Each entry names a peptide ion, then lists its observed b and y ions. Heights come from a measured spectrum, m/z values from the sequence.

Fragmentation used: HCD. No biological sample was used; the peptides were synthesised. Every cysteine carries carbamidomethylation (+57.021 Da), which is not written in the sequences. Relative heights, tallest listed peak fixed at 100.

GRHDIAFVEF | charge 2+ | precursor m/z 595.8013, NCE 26
mz 166.09 intens 28.3 y1
mz 214.13 intens 1.7 b2
mz 290.15 intens 1.9 b5++
mz 295.13 intens 19.5 y2
mz 325.67 intens 15.5 b6++
mz 351.19 intens 1.5 b3
mz 394.20 intens 8.4 y3
mz 399.21 intens 83.5 b7++
mz 448.74 intens 84.2 b8++
mz 466.22 intens 9.1 b4
mz 513.26 intens 100.0 b9++
mz 541.27 intens 3.6 y4
mz 579.30 intens 19.5 b5
mz 612.30 intens 0.8 y5
mz 650.34 intens 45.5 b6
mz 797.41 intens 89.6 b7
mz 896.47 intens 95.9 b8
mz 1025.52 intens 33.0 b9

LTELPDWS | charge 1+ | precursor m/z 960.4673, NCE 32
mz 215.14 intens 17.3 b2
mz 292.13 intens 46.6 y2
mz 344.18 intens 41.1 b3
mz 407.16 intens 6.3 y3
mz 457.27 intens 7.9 b4
mz 504.21 intens 100.0 y4
mz 554.32 intens 0.9 b5
mz 617.29 intens 10.6 y5
mz 669.35 intens 1.2 b6
mz 855.42 intens 2.2 b7

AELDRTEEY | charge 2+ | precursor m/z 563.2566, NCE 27
mz 182.08 intens 42.1 y1
mz 201.09 intens 53.1 b2
mz 311.12 intens 4.3 y2
mz 314.17 intens 3.2 b3
mz 408.20 intens 2.2 b7++
mz 440.17 intens 0.5 y3
mz 463.22 intens 4.3 y7++
mz 472.72 intens 4.1 b8++
mz 527.74 intens 1.3 y8++
mz 541.21 intens 1.1 y4
mz 585.30 intens 4.4 b5
mz 686.35 intens 4.6 b6
mz 697.32 intens 7.3 y5
mz 812.34 intens 34.0 y6
mz 815.39 intens 32.5 b7
mz 925.43 intens 100.0 y7
mz 944.43 intens 56.9 b8
mz 1054.47 intens 5.8 y8